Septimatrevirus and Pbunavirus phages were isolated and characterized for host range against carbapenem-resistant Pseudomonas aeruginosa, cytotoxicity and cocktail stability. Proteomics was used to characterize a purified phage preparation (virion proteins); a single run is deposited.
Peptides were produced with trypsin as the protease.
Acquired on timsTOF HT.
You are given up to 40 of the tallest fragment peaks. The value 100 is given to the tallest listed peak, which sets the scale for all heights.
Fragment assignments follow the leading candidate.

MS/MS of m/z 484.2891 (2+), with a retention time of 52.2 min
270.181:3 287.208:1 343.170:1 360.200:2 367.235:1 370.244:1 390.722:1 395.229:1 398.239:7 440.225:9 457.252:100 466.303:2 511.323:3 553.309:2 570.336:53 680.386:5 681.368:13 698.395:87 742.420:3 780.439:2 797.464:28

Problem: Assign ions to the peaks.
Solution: 457.252 [y4]; 698.395 [y6]; 570.336 [y5]; 797.464 [y7]; 681.368 [y6-NH3]; 440.225 [y4-NH3]; 398.239 [b4]; 270.181 [b3]; 511.323 [b5]; 360.200 [y3]; 780.439 [y7-NH3]; 553.309 [y5-NH3]; 370.244 [a4]; 343.170 [y3-NH3]; 390.722 [y7-NH3^2]

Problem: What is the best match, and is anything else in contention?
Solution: GLVQIPNAR (99%)

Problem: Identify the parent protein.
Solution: Virion protein (A0A6M4B7P5, Pseudomonas phage), residues 177 to 185.

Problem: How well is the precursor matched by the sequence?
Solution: Using the theoretical m/z of 484.2878, one obtains an error of +2.7 ppm.

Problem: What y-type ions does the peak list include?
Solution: y3, y4, y5, y6 and y7.

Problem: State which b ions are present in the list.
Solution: b3, b4 and b5.